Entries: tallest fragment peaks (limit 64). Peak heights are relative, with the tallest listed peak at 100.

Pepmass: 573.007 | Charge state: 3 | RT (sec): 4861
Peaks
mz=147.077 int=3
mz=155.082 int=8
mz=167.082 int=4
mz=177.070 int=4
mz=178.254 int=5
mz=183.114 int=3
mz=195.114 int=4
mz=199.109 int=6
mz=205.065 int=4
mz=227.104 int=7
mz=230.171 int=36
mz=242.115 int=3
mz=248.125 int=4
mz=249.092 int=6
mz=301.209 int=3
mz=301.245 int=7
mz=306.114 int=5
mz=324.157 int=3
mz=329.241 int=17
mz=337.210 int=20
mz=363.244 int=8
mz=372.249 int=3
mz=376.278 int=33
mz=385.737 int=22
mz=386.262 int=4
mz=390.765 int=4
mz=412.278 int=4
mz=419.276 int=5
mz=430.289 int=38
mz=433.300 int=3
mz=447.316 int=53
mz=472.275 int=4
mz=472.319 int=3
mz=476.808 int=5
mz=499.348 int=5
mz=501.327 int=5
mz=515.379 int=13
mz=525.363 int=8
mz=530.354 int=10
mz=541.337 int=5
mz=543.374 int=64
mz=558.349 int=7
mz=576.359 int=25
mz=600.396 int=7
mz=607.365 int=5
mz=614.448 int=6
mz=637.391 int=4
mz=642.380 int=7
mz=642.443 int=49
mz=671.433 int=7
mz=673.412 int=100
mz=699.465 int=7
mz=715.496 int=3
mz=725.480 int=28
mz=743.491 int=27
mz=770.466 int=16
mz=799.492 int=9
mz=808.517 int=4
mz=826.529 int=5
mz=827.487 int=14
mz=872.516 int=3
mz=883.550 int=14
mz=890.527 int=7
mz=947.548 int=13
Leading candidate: [TMT6plex]-VTIVTM[Oxidation]GPPQ[Deamidated]AK[TMT6plex] (confidence 0.99)
Calculated mass: 1715.9897 Da
Cleavages seen: 11 of 11
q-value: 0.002
Protein: Electron transfer flavoprotein small subunit (Dhaf_2776, B8FX81)
Protein positions: 56-67
Species: Desulfitobacterium hafniense
Order not shown by the fragments: none
Peaks accounted for:
- 673.412: y4
- 543.374: b3
- 447.316: y2
- 642.443: b4
- 430.289: b2
- 230.171: cleaved tag
- 376.278: y1
- 725.480: b5-18
- 743.491: b5
- 576.359: y3
- 385.737: y5^2
- 337.210: y4^2
- 329.241: b1
- 770.466: y5
- 883.550: b7-64
- 827.487: y6
- 515.379: a3
- 947.548: b7
- 155.082: int GP
- 525.363: b3-18
- 301.245: a1
- 558.349: y3-18
- 227.104: int PQ[Deamidated]
- 890.527: b6
- 614.448: a4
- 199.109: int PQ[Deamidated]-28
- 249.092: int TM[Oxidation]
- 826.529: b6-64
- 306.114: int TM[Oxidation]G
- 195.114: int PP
- 205.065: int M[Oxidation]G
- 412.278: b2-18
- 177.070: int M[Oxidation]G-28
- 324.157: int PPQ[Deamidated]
- 872.516: b6-18
- 715.496: a5

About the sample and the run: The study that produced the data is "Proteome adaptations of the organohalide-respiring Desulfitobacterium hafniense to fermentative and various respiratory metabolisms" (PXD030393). The sample was prepared from Desulfitobacterium hafniense DCB-2. Conditions of this sample: strain: DCB-2; material: cells; extract: OFF-Gel peptide fraction; fraction: 07. The protease here was trypsin. Instrument: Orbitrap Fusion Lumos; fragmentation: HCD.